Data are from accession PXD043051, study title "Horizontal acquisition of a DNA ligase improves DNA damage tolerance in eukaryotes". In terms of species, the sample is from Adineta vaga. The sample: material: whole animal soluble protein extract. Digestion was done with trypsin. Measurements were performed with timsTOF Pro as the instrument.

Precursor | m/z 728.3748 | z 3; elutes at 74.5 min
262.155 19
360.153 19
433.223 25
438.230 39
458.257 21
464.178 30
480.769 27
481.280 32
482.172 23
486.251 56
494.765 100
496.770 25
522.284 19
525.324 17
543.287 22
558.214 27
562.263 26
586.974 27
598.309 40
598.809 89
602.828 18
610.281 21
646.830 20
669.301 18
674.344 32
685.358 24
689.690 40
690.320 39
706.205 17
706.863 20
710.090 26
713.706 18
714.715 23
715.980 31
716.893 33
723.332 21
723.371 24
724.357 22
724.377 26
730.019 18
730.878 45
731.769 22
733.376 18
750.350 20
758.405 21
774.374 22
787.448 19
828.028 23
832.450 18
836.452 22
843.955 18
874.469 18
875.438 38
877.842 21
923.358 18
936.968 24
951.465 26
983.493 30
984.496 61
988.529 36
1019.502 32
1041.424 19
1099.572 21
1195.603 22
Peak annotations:
y5 610.28
y6 723.37
y7 836.45
y8 951.47
y10 1195.60
y10^2 598.31
b3 433.22
b4 562.26
b5 690.32
b6 875.44
b6^2 438.23
b7 988.53
b7^2 494.77
b8^2 543.29
b10^2 674.34
b11^2 730.88
b7-NH3^2 486.25
int SDFN 464.18
Top hit: FREEQK(cam)LPFDLLSDFNK
Confidence: 90%
Other contenders: none
PTMs: carbamidomethylation on K6; Error: -1.5 ppm; Observed mass: 2182.103 Da; Stretches of unproven order: F1-E3, S13-K17